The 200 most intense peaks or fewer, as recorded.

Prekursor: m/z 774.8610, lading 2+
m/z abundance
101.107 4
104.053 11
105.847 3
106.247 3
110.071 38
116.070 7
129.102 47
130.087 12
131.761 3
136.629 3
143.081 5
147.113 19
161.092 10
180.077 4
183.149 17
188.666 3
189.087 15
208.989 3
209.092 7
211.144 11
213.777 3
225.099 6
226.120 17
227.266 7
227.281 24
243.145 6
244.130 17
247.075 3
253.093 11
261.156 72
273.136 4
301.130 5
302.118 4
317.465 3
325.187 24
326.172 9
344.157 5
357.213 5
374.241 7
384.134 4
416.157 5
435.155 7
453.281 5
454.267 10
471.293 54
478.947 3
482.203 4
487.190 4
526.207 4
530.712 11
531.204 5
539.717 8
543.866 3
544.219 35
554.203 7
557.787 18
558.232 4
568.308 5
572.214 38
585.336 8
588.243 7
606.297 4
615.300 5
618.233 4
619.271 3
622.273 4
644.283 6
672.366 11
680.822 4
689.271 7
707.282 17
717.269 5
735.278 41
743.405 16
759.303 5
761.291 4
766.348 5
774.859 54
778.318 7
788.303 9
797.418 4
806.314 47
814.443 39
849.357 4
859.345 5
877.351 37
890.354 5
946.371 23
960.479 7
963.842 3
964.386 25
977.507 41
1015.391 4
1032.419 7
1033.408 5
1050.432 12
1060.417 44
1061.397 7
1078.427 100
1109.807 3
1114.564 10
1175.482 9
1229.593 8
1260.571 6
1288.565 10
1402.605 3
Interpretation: STMDHYAASNPLNK
Est. probability: 99%
Runners-up: none
Modified residues: none
Monoisotopic mass: 1547.7038 Da
Bond coverage: 12 of 13
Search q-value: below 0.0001
Precursor neutral mass: 1547.707 Da
Order taken from the database: S1-T2
Peak annotations: b10 at 1078.427, y2 at 261.156, precursor++ at 774.859, y4 at 471.293, b7 at 806.314, y1-H2O at 129.102, b10-H2O at 1060.417, b6 at 735.278, y9 at 977.507, y8 at 814.443, immonium H at 110.071, b5 at 572.214, b8 at 877.351, a5 at 544.219, b9 at 964.386, NPL internal at 325.187, b9-H2O at 946.371, y1 at 147.113, y10++ at 557.787, PL-CO internal at 183.149, a6 at 707.282, y2-NH3 at 244.130, y7 at 743.405, b2 at 189.087, a10 at 1050.432, y1-NH3 at 130.087, PL internal at 211.144, b10-H2O++ at 530.712, y6 at 672.366, DH internal at 253.093, immonium M at 104.053, a2 at 161.092, b12 at 1288.565, y10 at 1114.564, y4-NH3 at 454.267, b11 at 1175.482, b7-H2O at 788.303, y11 at 1229.593, y5 at 585.336, b10++ at 539.717, b10-NH3 at 1061.397, a7 at 778.318, b5-H2O at 554.203, y3 at 374.241, y9-NH3 at 960.479, b4 at 435.155, b11++ at 588.243, DH-CO internal at 225.099, y2-H2O at 243.145, a12 at 1260.571, y5-NH3 at 568.308, DHY internal at 416.157, y4-H2O at 453.281, HY internal at 301.130, b6-H2O at 717.269, precursor-NH3++ at 766.348, b8-H2O at 859.345, y11++ at 615.300, AA internal at 143.081, AASN internal at 344.157, y3-NH3 at 357.213, b10-NH3++ at 531.204, MDH internal at 384.134, y8-NH3 at 797.418, HY-CO internal at 273.136, a8 at 849.357, y11-H2O++ at 606.297, y12++ at 680.822, b3-H2O at 302.118, immonium K at 101.107, b13 at 1402.605, MD internal at 247.075

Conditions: Protein digestion was performed with trypsin. Fragmentation method: HCD.